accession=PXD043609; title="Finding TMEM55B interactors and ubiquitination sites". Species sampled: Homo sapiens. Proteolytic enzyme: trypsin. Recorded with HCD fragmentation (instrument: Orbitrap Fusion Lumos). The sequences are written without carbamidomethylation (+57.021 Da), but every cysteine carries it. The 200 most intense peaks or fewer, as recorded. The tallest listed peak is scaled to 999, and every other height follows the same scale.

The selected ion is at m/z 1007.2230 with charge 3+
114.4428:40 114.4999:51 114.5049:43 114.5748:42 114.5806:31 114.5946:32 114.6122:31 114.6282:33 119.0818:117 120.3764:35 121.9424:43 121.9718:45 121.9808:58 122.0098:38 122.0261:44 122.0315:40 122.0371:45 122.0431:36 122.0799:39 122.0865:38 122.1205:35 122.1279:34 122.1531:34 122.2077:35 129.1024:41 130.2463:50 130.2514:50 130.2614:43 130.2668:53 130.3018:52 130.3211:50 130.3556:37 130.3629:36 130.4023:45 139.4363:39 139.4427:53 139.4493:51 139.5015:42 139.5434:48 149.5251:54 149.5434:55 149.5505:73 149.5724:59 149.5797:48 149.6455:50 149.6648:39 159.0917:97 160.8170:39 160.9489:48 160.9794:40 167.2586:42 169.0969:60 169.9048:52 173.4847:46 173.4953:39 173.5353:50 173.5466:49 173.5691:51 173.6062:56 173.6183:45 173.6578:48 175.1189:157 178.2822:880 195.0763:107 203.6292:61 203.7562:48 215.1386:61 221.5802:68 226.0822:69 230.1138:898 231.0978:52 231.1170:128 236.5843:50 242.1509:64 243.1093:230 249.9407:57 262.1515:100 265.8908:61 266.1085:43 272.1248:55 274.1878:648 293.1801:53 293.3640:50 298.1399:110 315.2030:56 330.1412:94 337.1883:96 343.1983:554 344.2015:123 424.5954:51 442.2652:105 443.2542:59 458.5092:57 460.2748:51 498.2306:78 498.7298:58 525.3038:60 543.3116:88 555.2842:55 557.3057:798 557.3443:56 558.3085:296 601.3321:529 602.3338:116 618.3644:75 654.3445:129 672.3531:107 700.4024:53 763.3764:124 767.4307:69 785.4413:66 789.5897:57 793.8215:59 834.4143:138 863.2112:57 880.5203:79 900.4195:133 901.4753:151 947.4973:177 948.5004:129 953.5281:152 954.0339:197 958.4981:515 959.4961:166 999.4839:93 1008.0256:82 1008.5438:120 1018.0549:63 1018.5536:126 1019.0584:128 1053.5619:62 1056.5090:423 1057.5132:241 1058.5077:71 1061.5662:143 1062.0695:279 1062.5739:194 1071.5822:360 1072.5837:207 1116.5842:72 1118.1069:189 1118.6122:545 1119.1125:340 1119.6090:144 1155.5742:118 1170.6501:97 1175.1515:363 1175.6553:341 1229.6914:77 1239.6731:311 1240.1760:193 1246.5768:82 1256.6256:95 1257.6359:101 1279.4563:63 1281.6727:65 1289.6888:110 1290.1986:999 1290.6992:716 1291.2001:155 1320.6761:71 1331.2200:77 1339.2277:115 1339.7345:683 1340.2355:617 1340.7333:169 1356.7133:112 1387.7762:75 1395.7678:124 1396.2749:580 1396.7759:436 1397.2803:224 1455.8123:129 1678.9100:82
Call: TQIVTEIISEIRAPIVTVGVNNDPADVR (confidence 99%)
Mods: none
Theoretical neutral mass: 3018.6350 Da
Precursor error: +4.0 ppm
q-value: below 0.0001
Source protein: Condensin complex subunit 3 (NCAPG, Q9BPX3)
Location: 459-486
Protein's organism: Homo sapiens
Interpreted peaks: 230.11 -> b2, 557.31 -> y5, 274.19 -> y2, 343.20 -> b3, 1056.51 -> y10, 558.31 -> y5 iso1, 1062.07 -> y20^2 iso1, 1057.51 -> y10 iso1, 954.03 -> y18^2 iso1, 1062.57 -> y20^2 iso2, 1118.11 -> y21^2, 175.12 -> y1, 953.53 -> y18^2, 1061.57 -> y20^2, 900.42 -> y8, 654.34 -> b6-H2O, 231.12 -> b2 iso1, 1019.06 -> y19^2 iso2, 1018.55 -> y19^2 iso1, 1395.77 -> y26^2, 344.20 -> b3 iso1, 1155.57 -> y11, 1339.23 -> y25^2, 1289.69 -> y24^2, 672.35 -> b6, 442.27 -> b4, 1257.64 -> y12 iso1, 1256.63 -> y12, 999.48 -> y9, 543.31 -> b5, 880.52 -> b8-H2O, 1058.51 -> y10 iso2, 767.43 -> b7-H2O, 785.44 -> b7, 1018.05 -> y19^2, 525.30 -> b5-H2O, 315.20 -> a3